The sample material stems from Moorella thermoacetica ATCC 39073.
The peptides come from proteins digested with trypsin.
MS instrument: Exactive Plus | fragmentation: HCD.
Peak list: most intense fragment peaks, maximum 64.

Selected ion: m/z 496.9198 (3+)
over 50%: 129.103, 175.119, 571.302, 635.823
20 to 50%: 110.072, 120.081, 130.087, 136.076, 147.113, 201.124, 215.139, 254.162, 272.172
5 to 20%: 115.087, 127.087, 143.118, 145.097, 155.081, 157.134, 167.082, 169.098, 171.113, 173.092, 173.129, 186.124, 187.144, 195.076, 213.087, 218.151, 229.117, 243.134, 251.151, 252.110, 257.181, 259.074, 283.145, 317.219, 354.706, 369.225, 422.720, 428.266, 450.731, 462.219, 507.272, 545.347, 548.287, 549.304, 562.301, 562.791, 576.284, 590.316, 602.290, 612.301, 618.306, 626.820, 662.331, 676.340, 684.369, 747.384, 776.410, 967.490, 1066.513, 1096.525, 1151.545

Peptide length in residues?
12 residues in total.

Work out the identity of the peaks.
imm. H 110.072 | y1-H2O 129.103 | y1-NH3 130.087 | imm. Y 136.076 | a2 145.097 | y1 147.113 | b2-H2O 155.081 | b2 173.092 | y5 2+ 354.706 | y4 545.347 | y9 2+ 602.290 | y8 1066.513

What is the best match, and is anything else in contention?
ATLHNEDYIREK
ID confidence: confident

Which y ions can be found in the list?
y1, y4, y5, y8 and y9.

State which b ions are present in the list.
b2.

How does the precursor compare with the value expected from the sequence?
Using the theoretical m/z of 496.9196, one obtains an error of +0.5 ppm.